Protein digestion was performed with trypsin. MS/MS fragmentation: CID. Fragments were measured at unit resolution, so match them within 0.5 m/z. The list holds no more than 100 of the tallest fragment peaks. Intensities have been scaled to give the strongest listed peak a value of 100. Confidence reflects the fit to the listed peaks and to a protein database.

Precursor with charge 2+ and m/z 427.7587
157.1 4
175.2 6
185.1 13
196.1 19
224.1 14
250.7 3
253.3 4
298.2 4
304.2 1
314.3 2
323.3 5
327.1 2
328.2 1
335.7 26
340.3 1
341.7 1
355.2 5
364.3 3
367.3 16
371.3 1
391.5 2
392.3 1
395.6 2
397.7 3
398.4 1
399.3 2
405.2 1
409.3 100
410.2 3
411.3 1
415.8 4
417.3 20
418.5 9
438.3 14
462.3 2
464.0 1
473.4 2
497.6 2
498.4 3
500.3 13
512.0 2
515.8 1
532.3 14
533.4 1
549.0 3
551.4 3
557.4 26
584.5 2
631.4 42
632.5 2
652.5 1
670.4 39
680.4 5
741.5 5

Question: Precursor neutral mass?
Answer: With 1.00728 as the proton mass, (m/z − 1.00728) × 2 = 853.503 Da.

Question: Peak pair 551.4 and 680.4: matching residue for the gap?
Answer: Difference 129.0, in line with glutamate (E) (residue mass 129.0).

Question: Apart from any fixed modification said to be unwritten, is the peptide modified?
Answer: No reportable modification.

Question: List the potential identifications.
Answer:
  IAIGPVER (almost certain, 99%)

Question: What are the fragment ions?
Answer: [(175.2, "y1"), (500.3, "y4"), (250.7, "y4²⁺"), (557.4, "y5"), (670.4, "y6"), (335.7, "y6²⁺"), (741.5, "y7"), (185.1, "b2"), (298.2, "b3"), (355.2, "b4"), (551.4, "b6"), (680.4, "b7")]

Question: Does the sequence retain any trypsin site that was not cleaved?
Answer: No missed sites.